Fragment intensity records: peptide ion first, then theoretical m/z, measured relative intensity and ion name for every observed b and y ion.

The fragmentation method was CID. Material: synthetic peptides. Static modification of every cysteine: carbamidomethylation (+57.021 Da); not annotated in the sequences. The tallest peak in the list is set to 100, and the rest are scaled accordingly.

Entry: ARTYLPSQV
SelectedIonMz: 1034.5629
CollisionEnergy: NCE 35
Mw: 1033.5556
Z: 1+
[329.193,7] = b3+
[333.177,7] = y3+
[430.230,100] = y4+
[492.257,14] = b4+
[543.314,23] = y5+
[605.341,49] = b5+
[702.393,3] = b6+
[706.377,2] = y6+
[789.425,20] = b7+
[807.425,13] = y7+
[917.484,84] = b8+
[963.526,7] = y8+

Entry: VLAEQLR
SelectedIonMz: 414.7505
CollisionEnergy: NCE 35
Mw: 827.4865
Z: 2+
[175.119,2] = y1+
[213.160,28] = b2+
[273.156,1] = y4++
[284.197,4] = b3+
[288.203,2] = y2+
[308.674,2] = y5++
[365.216,4] = y6++
[541.298,1] = b5+
[545.304,9] = y4+
[616.341,100] = y5+
[654.382,1] = b6+
[729.425,4] = y6+

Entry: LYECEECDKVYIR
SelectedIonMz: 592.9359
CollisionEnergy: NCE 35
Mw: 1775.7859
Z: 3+
[175.119,1] = y1+
[226.137,1] = y3++
[275.671,1] = y4++
[277.155,8] = b2+
[288.203,1] = y2+
[339.719,1] = y5++
[397.232,1] = y6++
[406.197,1] = b3+
[451.266,3] = y3+
[477.247,2] = y7++
[541.769,3] = y8++
[550.335,1] = y4+
[566.228,1] = b4+
[606.290,2] = y9++
[614.236,1] = b9++
[663.771,1] = b10++
[678.430,1] = y5+
[686.305,22] = y10++
[695.271,1] = b5+
[745.302,1] = b11++
[750.827,100] = y11++
[793.457,1] = y6+
[801.844,1] = b12++
[824.313,1] = b6+
[832.358,21] = y12++
[953.487,1] = y7+
[984.344,1] = b7+
[1082.530,1] = y8+
[1099.371,1] = b8+
[1211.573,1] = y9+
[1227.466,1] = b9+
[1326.534,1] = b10+
[1489.597,1] = b11+

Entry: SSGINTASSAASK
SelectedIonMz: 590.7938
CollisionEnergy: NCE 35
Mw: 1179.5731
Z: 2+
[175.071,1] = b2+
[232.093,4] = b3+
[234.145,8] = y2+
[305.182,6] = y3+
[311.164,1] = y7++
[345.177,18] = b4+
[376.219,5] = y4+
[418.709,1] = y9++
[459.220,7] = b5+
[463.251,13] = y5+
[475.251,2] = y10++
[503.762,8] = y11++
[547.278,4] = y12++
[550.283,33] = y6+
[560.267,9] = b6+
[621.320,34] = y7+
[631.305,7] = b7+
[718.337,4] = b8+
[722.368,28] = y8+
[805.369,1] = b9+
[836.411,100] = y9+
[876.406,2] = b10+
[947.443,7] = b11+
[949.495,3] = y10+
[1006.516,16] = y11+
[1034.475,2] = b12+
[1093.548,1] = y12+

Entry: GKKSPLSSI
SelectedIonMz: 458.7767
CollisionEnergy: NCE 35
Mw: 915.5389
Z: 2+
[132.102,4] = y1+
[186.124,14] = b2+
[201.129,11] = b4++
[219.134,70] = y2+
[249.655,2] = b5++
[306.166,10] = y3+
[306.197,10] = b6++
[314.219,11] = b3+
[349.713,45] = b7++
[366.219,4] = y7++
[393.229,100] = b8++
[401.251,51] = b4+
[419.250,11] = y4+
[430.266,8] = y8++
[498.303,13] = b5+
[516.303,25] = y5+
[603.335,18] = y6+
[611.388,27] = b6+
[698.420,49] = b7+
[731.430,38] = y7+
[785.452,23] = b8+

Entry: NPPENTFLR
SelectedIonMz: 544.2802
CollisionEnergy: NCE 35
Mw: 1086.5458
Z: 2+
[175.119,2] = y1+
[212.103,8] = b2+
[288.203,2] = y2+
[309.156,1] = b3+
[325.685,1] = y5++
[435.271,4] = y3+
[438.198,2] = b4+
[438.732,93] = y7++
[487.259,100] = y8++
[536.319,20] = y4+
[552.241,1] = b5+
[650.362,6] = y5+
[653.289,1] = b6+
[779.405,4] = y6+
[800.357,1] = b7+
[876.457,65] = y7+
[913.441,1] = b8+
[973.510,1] = y8+

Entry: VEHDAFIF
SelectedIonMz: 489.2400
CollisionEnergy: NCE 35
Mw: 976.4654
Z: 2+
[166.086,42] = y1+
[229.118,2] = b2+
[241.106,1] = b4++
[279.170,14] = y2+
[366.177,1] = b3+
[375.184,1] = y6++
[406.701,24] = b7++
[426.239,2] = y3+
[439.706,1] = y7++
[497.276,1] = y4+
[552.241,3] = b5+
[612.303,1] = y5+
[699.310,17] = b6+
[749.362,1] = y6+
[812.394,100] = b7+
[878.404,1] = y7+

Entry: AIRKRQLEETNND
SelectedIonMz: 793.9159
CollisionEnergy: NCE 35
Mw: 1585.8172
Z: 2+
[341.230,5] = b3+
[362.131,2] = y3+
[433.788,3] = b7++
[463.178,6] = y4+
[469.325,9] = b4+
[498.309,17] = b8++
[562.830,29] = b9++
[592.221,2] = y5+
[670.376,21] = b11++
[701.855,16] = y11++
[721.263,7] = y6+
[727.397,100] = b12++
[758.397,11] = y12++
[866.568,2] = b7+
[962.406,2] = y8+
[995.611,4] = b8+
[1225.701,2] = b10+
[1246.602,8] = y10+

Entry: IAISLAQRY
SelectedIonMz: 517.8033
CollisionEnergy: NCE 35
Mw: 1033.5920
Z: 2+
[182.081,23] = y1+
[185.128,17] = b2+
[269.143,1] = y4++
[298.213,14] = b3+
[325.685,1] = y5++
[338.182,17] = y2+
[369.201,1] = y6++
[385.245,22] = b4+
[425.743,50] = y7++
[427.266,67] = b8++
[461.261,3] = y8++
[466.241,42] = y3+
[498.329,37] = b5+
[537.278,100] = y4+
[569.366,17] = b6+
[650.362,25] = y5+
[697.424,9] = b7+
[737.394,77] = y6+
[850.478,41] = y7+
[853.525,19] = b8+
[921.515,7] = y8+

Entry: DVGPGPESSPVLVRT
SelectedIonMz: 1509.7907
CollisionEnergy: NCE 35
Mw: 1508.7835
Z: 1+
[426.198,1] = b5+
[488.319,1] = y4+
[523.251,1] = b6+
[587.388,1] = y5+
[652.294,1] = b7+
[684.440,2] = y6+
[739.326,1] = b8+
[771.472,2] = y7+
[826.358,1] = b9+
[858.504,13] = y8+
[923.411,1] = b10+
[987.547,1] = y9+
[1022.479,1] = b11+
[1084.600,4] = y10+
[1135.563,1] = b12+
[1141.621,1] = y11+
[1234.631,1] = b13+
[1238.674,6] = y12+
[1295.695,7] = y13+
[1390.733,6] = b14+
[1394.764,100] = y14+

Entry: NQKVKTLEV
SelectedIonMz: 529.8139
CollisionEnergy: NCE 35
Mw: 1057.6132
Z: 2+
[243.109,46] = b2+
[247.129,9] = y2+
[295.181,3] = y5++
[350.211,1] = b6++
[360.213,4] = y3+
[371.204,11] = b3+
[408.763,7] = y7++
[461.261,7] = y4+
[470.272,39] = b4+
[471.274,100] = b8++
[472.792,15] = y8++
[589.356,36] = y5+
[598.367,9] = b5+
[688.424,60] = y6+
[699.415,36] = b6+
[812.499,32] = b7+
[816.519,79] = y7+
[941.541,5] = b8+
[944.578,1] = y8+